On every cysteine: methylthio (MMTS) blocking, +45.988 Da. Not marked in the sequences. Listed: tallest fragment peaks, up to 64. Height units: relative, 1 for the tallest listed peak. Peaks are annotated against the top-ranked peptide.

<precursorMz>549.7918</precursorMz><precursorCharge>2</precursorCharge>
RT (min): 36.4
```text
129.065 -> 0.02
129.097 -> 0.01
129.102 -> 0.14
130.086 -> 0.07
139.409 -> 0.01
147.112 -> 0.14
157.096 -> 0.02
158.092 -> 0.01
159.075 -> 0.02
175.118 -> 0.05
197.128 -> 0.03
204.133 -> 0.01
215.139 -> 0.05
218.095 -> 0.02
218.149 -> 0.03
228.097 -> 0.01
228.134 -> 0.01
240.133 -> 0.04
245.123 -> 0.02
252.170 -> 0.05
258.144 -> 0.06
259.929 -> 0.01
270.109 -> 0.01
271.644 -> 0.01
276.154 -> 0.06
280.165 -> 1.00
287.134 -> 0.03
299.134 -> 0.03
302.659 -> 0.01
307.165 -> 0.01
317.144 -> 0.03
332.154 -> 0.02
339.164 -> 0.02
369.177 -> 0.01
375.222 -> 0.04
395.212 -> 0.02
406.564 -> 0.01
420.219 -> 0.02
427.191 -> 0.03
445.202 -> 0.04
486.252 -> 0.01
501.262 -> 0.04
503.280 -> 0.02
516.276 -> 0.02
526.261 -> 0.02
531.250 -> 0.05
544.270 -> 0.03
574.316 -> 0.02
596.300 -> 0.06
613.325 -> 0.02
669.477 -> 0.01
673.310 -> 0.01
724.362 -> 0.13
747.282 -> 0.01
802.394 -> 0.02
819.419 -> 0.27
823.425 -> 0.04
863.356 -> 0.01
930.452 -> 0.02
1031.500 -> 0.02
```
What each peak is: y1 +K = 147.112, y2 +E = 276.154, y3 +V = 375.222, y4 +Q = 503.280, y5 +A = 574.316, y8 +GTS = 819.419, b3 +S(-h2o)PL = 280.165, b7 = 596.300, b8 +Q = 724.362, b9 +V = 823.425, y1-H2O = 129.102, y1-NH3 = 130.086, y2-H2O = 258.144, y4-NH3 = 486.252, y8-NH3 = 802.394, b5-H2O = 420.219, a3 = 252.170, internal GT = 159.075, internal QV = 228.134, internal SAQ = 287.134, internal GTSA = 317.144
Putative peptide: S(-h2o)PLGTSAQVEK - probable
Chemical formula: C47H79N13O17
Cleavages seen: 6 of 10
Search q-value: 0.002
Protein: Uncharacterized protein (AXG93_3102s1480, A0A176W9S1)
Position in protein: 19-29
Neutral mass: 1097.569 Da
Residues the ladder does not order: S1-L3, G4-S6

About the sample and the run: In terms of species, the sample is from Marchantia polymorpha. Proteolysis: trypsin. The spectra come from Orbitrap Exploris 480, and fragmentation was by HCD.